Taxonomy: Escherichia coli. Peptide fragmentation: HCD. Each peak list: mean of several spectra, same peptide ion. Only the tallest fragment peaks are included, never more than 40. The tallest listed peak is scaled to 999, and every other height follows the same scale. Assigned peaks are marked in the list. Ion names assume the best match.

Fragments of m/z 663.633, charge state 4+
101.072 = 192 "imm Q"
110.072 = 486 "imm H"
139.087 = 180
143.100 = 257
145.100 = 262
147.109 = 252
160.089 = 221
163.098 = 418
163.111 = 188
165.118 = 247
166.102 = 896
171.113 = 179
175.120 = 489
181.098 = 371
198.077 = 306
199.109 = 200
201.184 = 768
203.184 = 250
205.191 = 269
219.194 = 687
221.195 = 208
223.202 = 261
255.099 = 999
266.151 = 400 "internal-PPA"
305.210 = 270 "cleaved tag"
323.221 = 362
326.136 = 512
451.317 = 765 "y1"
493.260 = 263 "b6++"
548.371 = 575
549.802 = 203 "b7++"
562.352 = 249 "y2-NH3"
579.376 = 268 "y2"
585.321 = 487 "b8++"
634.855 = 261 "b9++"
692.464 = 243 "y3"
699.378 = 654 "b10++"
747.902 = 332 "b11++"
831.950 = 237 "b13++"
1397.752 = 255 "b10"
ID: [+304.2054]-TGNRHDLAVEPPAPTVLQK[+304.2054], confident, 99%
Mods: an iTRAQ 8-plex tag on the N-terminus and an iTRAQ 8-plex tag on K19 | Elemental formula: C103[13C]14H195N33[15N]2O34 | Matched intensity: 37% | Backbone bonds with an ion: 10 of 18 | Order not shown by the fragments: T1-D6, P12-A13, P14-V16